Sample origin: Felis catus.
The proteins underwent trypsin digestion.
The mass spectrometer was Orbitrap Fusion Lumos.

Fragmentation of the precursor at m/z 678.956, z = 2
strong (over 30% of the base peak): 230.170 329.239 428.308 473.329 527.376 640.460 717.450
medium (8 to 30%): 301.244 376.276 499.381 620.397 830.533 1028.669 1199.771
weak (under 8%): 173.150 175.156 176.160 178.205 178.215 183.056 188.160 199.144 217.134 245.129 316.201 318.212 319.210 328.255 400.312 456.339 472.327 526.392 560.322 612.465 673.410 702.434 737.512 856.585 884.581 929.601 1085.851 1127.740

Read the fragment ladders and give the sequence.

The precursor m/z of 678.956 at charge 2+ translates to a neutral mass of 1355.897 Da.

The y series goes from the C-terminus, and its starting value is water plus a proton (19.018):
y1 376.276: +357.258 = K(+229.16)
y2 473.329: +97.053 = P
y3 620.397: +147.068 = F
y4 717.450: +97.053 = P
y5 830.533: +113.083 = L/I
y6 929.601: +99.068 = V
y7 1028.669: +99.068 = V
Gap between the last y ion and the whole peptide (MH+): 328.24 = V with the terminal +229.16

b series, reading in from the N-terminus, initial value a proton (1.007):
b1 329.239: +328.232 = V with the terminal +229.16
b2 428.308: +99.069 = V
b3 527.376: +99.068 = V
b4 640.460: +113.084 = L/I
b5 737.512: +97.052 = P
b6 884.581: +147.069 = F
Step from the last b ion to MH+ less water: 454.31 = a gap (could be K(+229.16) + P, in either order)

The matched peptide is [TMT6plex]-VVVLPFPK[TMT6plex], calculated mass 1355.895 Da. The mass differences alone cannot distinguish L from I.

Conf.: 0.99
Peak annotations:
y1	376.28
y2	473.33
y3	620.40
y4	717.45
y5	830.53
y6	929.60
y7	1028.67
b1	329.24
b2	428.31
b3	527.38
b4	640.46
b5	737.51
b6	884.58
a1	301.24
a2	400.31
a3	499.38
a4	612.47
a6	856.59
internal VV	199.14
internal PF-28	217.13
internal PF	245.13
whole tag	230.17